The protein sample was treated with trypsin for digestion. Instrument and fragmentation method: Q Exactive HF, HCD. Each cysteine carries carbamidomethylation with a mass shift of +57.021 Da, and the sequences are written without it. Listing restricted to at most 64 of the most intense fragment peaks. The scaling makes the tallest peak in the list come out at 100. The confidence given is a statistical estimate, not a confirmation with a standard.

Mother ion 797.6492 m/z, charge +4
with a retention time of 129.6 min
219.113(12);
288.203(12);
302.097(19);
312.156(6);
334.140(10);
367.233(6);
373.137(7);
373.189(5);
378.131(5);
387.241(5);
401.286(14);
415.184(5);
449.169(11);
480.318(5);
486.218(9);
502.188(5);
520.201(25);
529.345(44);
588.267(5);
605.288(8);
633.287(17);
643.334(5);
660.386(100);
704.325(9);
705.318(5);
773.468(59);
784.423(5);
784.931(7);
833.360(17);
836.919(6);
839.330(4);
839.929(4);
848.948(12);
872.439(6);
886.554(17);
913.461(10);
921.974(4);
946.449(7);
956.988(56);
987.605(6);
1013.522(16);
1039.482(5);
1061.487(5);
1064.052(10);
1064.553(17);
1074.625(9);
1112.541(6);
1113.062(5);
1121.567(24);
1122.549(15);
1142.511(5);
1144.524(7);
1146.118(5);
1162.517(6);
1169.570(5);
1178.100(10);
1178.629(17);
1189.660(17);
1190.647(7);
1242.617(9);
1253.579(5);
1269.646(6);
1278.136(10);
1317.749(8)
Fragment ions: 219.113 b2+ | 288.203 y2+ | 302.097 int(DDA) | 334.140 b3+ | 373.189 int(IMQ) | 378.131 int(FDD) | 387.241 y6++ | 401.286 y3+ | 415.184 int(DDAI) | 449.169 b4+ | 502.188 b5-H2O+ | 520.201 b5+ | 529.345 y4+ | 605.288 a6+ | 633.287 b6+ | 660.386 y5+ | 704.325 b7+ | 773.468 y6+ | 784.423 y13++ | 784.931 y13++ iso1 | 833.360 b8+ | 839.929 y14-H2O++ | 848.948 y14++ | 886.554 y7+ | 913.461 y15++ | 946.449 b9+ | 956.988 y16++ | 987.605 y8+ | 1013.522 y17++ | 1061.487 b10+ | 1064.052 y18++ | 1064.553 y18++ iso1 | 1074.625 y9+ | 1112.541 y19-H2O++ | 1113.062 y19-NH3++ | 1121.567 y19++ | 1142.511 b21-H2O++ | 1144.524 b11-H2O+ | 1162.517 b11+ | 1178.100 y20++ | 1189.660 y10+ | 1242.617 y21++ | 1269.646 y22-NH3++ | 1278.136 y22++ | 1317.749 y11+
Candidates:
* AFDDAIAELDTLSEESYKDSTLIMQLLR (0.99)
Bond coverage: 24 of 27
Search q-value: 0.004
Measured neutral mass: 3186.568 Da
Cleavage: one end was not made by the enzyme
Stretches of unproven order: A1-F2, S16-Y17, L27-R28